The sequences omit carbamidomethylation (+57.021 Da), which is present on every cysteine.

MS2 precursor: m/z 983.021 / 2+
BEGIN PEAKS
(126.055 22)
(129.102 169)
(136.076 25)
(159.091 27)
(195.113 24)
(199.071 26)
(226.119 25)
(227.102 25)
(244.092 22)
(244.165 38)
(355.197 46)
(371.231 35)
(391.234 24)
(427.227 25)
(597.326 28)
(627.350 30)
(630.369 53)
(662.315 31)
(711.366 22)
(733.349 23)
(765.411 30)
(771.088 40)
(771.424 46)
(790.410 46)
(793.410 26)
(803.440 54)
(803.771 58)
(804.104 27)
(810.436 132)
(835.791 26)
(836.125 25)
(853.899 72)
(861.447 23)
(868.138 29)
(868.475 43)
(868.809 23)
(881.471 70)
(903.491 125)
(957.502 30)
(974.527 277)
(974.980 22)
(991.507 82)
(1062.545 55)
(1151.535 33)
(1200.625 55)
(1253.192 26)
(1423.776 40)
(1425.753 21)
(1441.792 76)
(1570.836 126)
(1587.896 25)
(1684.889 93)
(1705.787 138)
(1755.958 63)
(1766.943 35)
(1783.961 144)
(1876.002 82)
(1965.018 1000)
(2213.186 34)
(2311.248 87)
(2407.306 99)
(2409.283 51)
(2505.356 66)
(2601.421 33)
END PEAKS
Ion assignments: 765.411 -> y(6); 991.507 -> y(8); 1062.545 -> y(9); 627.350 -> b(6); 790.410 -> b(7); 903.491 -> b(8); 974.527 -> b(9); 1200.625 -> b(11); 1441.792 -> b(13); 1570.836 -> b(14); 1684.889 -> b(15); 1783.961 -> b(16); 957.502 -> b(9)-NH3; 1423.776 -> b(13)-H2O; 1766.943 -> b(16)-NH3; 1755.958 -> a(16); 1965.018 -> precursor; 355.197 -> internal PEK; 371.231 -> internal EKI; 597.326 -> internal PEKIE; 711.366 -> internal PEKIEN; 136.076 -> Imm-Y
Best candidate: KLAQGEYIAPEKIENVY, probability 0.99
Theoretical neutral mass: 1964.0255 Da | Protein: Long-chain-fatty-acid--CoA ligase 5 (Acsl5, Q8JZR0) | Protein positions: 546-562 | Taxon: Mus musculus | Neutral mass: 1964.027 Da | Order not fixed by the main ion series: K1-E6, P10-E11, K12-I13

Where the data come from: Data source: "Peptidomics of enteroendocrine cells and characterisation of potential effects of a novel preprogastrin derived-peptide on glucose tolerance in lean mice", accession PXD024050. The sample analysed here came from Mus musculus. FACS-sorted cells or tissue homogenised in 6 M guanidine HCl, 80% acetonitrile precipitation, HLB µElution SPE, reduction and alkylation; nano-flow LC-MS/MS on Q Exactive Plus, data-dependent acquisition, PEAKS identification. Protease treatment was omitted before the peptides were measured.